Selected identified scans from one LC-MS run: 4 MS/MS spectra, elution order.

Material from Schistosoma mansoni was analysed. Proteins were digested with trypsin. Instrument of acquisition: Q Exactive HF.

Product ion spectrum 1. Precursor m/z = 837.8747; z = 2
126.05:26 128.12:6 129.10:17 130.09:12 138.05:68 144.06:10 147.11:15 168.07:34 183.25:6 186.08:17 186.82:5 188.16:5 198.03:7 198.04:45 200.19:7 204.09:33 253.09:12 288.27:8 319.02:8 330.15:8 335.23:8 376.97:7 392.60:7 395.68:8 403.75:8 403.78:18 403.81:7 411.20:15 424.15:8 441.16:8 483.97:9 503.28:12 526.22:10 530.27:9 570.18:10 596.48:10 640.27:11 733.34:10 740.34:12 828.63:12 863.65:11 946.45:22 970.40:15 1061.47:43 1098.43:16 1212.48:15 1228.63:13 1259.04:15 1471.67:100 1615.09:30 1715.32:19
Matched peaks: y1 at 147.11 | y4 at 503.28 | y6 at 733.34 | y8 at 946.45 | y9 at 1061.47 | b4 at 411.20 | b5 at 526.22 | b6 at 640.27 | b10 at 1098.43 | b11 at 1212.48 | y1-H2O at 129.10 | y1-NH3 at 130.09 | HexNAc fragment at 138.05 | HexNAc fragment at 144.06 | HexNAc-2H2O at 168.07 | HexNAc-H2O at 186.08 | HexNAc at 204.09 | Y0 at 1471.67 | int(HD) at 253.09
Best match: SSVHDNVDDENLK + O-linked sugar of composition HexNAc1 (+203.079 Da) (site open)
Probability: 90%
Runners-up: none close

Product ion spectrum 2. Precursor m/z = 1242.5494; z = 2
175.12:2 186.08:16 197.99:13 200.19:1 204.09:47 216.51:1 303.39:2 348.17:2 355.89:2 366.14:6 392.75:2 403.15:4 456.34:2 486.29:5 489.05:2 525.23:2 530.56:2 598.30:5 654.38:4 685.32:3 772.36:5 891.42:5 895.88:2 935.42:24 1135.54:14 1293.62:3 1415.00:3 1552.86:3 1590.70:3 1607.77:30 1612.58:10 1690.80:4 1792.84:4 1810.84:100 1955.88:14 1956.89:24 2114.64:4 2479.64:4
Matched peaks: y1 at 175.12 | y4 at 598.30 | y5 at 685.32 | y6 at 772.36 | y7 at 935.42 | y9 at 1135.54 | HexNAc-H2O at 186.08 | HexNAc at 204.09 | HexHexNAc at 366.14 | Y0 at 1607.77 | Y1 at 1810.84 | Y1+Fuc at 1956.89
Best match: LSN(HexNAc2Hex2Fuc1)GTSIYSSPYYR
Probability: 90%
Runners-up: none close
PTMs: an N-glycan of composition HexNAc2Hex2Fuc1 on N3
Stretches of unproven order: L1-T5, S6-I7, P11-Y13

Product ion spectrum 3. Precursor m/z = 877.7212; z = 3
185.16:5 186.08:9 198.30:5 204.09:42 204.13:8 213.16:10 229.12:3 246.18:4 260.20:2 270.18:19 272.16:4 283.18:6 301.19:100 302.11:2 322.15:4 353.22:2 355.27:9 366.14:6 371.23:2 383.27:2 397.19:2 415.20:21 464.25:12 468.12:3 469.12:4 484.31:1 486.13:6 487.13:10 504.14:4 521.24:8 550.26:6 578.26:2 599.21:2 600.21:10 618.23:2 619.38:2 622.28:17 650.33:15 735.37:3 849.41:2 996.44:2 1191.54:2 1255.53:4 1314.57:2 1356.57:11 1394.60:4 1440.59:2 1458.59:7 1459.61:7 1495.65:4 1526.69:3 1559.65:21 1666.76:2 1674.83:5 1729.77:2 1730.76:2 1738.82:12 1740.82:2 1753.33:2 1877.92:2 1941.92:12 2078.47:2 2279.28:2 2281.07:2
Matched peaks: y2 at 246.18 | y4 at 521.24 | y5 at 622.28 | y6 at 735.37 | y7 at 849.41 | y8 at 996.44 | y11 at 1255.53 | y12 at 1356.57 | y14 at 1526.69 | b2 at 213.16 | b3 at 270.18 | b4 at 383.27 | b5 at 484.31 | a4 at 355.27 | HexNAc-H2O at 186.08 | HexNAc at 204.09 | HexHexNAc at 366.14 | Y0 at 1738.82 | Y1 at 1941.92 | int(GIT) at 272.16 | int(VGIT) at 371.23
Best match: LVGITGSDM(ox)N(HexNAc2Hex3)LTC(cam)DVK
Probability: 90%
Runners-up: none close
PTMs: oxidation on M9, an N-glycan of composition HexNAc2Hex3 on N10 and carbamidomethylation on C13
Stretches of unproven order: L1-V2, G6-D8, C13-D14, V15-K16

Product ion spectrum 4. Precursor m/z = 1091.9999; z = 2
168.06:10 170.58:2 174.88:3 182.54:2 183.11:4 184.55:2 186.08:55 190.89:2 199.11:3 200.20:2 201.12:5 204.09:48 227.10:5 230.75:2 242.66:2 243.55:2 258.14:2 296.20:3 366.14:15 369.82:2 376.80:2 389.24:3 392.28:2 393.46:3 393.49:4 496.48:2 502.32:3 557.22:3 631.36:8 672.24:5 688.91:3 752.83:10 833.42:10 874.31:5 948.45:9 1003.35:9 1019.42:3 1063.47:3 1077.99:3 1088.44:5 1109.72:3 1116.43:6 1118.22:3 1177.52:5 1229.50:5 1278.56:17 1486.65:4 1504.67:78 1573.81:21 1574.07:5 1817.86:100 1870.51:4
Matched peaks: y3 at 389.24 | y4 at 502.32 | y5 at 631.36 | y7 at 833.42 | y8 at 948.45 | y9 at 1063.47 | y10 at 1177.52 | y11 at 1278.56 | y13 at 1504.67 | y13(2+) at 752.83 | b2 at 201.12 | y2-H2O at 258.14 | y13-H2O at 1486.65 | b2-H2O at 183.11 | b3-H2O at 296.20 | HexNAc-2H2O at 168.06 | HexNAc-H2O at 186.08 | HexNAc at 204.09 | HexHexNAc at 366.14 | Y0 at 1817.86 | int(PE-CO) at 199.11 | int(PE) at 227.10 | int(PETND) at 557.22 | int(PETNDD) at 672.24
Best match: VTIPETNDDSDEILEK + O-linked sugar of composition HexNAc1Hex1 (+365.132 Da) (site open)
Probability: 90%
Runners-up: none close